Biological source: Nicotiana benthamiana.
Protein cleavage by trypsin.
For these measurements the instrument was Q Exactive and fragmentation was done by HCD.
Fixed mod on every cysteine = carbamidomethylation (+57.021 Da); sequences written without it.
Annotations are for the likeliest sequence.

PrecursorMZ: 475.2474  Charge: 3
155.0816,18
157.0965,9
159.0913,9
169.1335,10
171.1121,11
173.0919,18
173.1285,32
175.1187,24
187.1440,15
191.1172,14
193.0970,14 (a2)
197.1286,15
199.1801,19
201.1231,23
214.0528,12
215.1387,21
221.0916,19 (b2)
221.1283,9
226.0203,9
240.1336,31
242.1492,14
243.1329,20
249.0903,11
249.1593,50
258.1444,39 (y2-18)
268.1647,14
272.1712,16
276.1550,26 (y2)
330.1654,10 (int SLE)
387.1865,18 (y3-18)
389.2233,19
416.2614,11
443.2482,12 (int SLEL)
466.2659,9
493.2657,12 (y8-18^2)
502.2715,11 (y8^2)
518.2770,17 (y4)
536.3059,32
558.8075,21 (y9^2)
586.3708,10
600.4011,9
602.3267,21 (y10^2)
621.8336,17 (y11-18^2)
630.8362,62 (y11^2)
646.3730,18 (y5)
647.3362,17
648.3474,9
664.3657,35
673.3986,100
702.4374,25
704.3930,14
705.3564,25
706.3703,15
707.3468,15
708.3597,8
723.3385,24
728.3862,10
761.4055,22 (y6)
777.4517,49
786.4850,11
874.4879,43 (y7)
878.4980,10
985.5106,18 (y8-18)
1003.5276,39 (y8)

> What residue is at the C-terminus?
Lysine, symbol K.

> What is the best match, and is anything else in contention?
YGSLELDKLEEK (secure, 99%)